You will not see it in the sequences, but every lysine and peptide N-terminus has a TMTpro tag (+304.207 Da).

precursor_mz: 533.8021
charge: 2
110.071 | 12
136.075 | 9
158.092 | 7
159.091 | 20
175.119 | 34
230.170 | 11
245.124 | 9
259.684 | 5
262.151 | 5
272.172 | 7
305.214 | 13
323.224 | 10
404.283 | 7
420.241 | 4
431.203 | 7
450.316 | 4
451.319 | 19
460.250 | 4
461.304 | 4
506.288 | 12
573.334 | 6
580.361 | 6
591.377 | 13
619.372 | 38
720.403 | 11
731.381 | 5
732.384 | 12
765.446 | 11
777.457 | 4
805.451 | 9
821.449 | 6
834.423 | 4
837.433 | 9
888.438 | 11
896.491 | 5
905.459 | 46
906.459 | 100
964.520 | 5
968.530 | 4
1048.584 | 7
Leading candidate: GSGLWSR
How sure: 95%
Modifications: only the fixed ones | Chemical formula: C41[13C]7H76N12[15N]2O13 | Calculated monoisotopic mass: 1065.5892 Da | Mass error: +0.4 ppm | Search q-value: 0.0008 | From protein: Macrophage mannose receptor 1 (Mrc1, Q61830) | Protein positions: 132-138 | Observed mass: 1065.590 Da
Assignments: b4 at 619.372; y1 at 175.119; imm(W) at 159.091; intact tag at 305.214; a4 at 591.377; b3 at 506.288; b5 at 805.451; y2-NH3 at 245.124; y1-NH3 at 158.092; y3-NH3 at 431.203; y2 at 262.151; a5 at 777.457

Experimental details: Taxonomy: Mus musculus. Digestion protease: trypsin. Measurements were performed with Orbitrap Fusion Lumos as the instrument.